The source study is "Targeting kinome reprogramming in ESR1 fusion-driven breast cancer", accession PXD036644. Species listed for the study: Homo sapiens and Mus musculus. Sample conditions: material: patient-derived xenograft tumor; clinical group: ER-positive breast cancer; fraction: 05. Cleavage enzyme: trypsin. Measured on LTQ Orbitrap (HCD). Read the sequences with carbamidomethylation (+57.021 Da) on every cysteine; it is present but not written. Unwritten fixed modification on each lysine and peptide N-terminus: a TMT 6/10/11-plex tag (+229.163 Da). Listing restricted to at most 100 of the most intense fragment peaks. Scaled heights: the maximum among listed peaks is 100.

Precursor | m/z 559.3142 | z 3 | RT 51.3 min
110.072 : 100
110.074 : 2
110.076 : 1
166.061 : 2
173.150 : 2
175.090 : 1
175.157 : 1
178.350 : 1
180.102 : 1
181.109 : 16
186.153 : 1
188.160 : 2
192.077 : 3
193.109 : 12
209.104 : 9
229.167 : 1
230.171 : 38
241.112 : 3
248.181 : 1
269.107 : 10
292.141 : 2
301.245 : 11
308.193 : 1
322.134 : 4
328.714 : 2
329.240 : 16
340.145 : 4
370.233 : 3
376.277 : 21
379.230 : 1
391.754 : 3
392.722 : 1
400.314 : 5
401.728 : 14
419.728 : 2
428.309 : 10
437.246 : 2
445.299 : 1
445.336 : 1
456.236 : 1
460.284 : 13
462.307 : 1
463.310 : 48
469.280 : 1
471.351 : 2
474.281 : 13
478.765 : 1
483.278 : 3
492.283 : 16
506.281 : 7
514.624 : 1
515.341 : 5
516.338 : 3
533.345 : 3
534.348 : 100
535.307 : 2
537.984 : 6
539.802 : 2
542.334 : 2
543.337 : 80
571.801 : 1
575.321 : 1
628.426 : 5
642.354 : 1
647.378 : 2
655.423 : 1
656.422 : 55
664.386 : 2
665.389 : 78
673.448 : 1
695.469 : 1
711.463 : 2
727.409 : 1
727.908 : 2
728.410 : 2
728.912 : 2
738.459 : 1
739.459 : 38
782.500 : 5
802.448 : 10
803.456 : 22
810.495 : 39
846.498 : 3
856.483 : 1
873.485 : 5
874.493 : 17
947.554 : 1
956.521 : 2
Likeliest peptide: VVDLM(ox)AHMASK
Chance of being right: 99%
Not ruled out: none found
Modified residues: oxidation on M5; Precursor mass error: +0.3 ppm; Share of listed intensity explained: 86%; Cleavages seen: 10 of 10; Observed mass: 1674.921 Da
Labelled peaks:
110.07 → Imm-H
181.11 → int AH-CO
209.10 → int AH
230.17 → tag ion
241.11 → int HM-CO
269.11 → int HM
301.25 → a1+
329.24 → b1+
340.15 → int AHM
376.28 → y1+
392.72 → y5-H2O++
400.31 → a2+
401.73 → y5++
428.31 → b2+
437.25 → y6++
445.30 → y2-H2O+
463.31 → y2+
506.28 → b7++
515.34 → a3+
516.34 → y3-H2O+
534.35 → y3+
537.98 → p-CH4SO+++
543.34 → b3+
571.80 → b8++
628.43 → a4+
647.38 → y4-H2O+
656.42 → b4+
665.39 → y4+
739.46 → b5-CH4SO+
802.45 → y5+
803.46 → b5+
810.50 → b6-CH4SO+
846.50 → a6+
856.48 → b6-H2O+
873.49 → y6+
874.49 → b6+
947.55 → b7-CH4SO+
956.52 → y7-CH4SO+